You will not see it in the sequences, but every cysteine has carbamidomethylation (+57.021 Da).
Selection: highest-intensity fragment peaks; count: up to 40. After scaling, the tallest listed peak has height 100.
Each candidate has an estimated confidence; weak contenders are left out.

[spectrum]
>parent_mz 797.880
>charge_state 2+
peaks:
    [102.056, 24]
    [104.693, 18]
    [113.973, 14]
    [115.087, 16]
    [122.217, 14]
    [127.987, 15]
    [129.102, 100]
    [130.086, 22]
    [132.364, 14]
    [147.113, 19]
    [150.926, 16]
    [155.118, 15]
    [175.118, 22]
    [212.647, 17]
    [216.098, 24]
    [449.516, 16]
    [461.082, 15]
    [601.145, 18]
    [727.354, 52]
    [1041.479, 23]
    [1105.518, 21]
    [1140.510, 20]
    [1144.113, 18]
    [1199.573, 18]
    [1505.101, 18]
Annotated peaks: no ion series assigned
Hits: no peptide assigned
Neutral mass: 1593.745 Da

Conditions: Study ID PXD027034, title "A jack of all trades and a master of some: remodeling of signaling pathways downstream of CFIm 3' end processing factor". The analysed material came from Homo sapiens. Experimental condition: material: cultured cells (cell line). Instrument of acquisition: Q Exactive HF.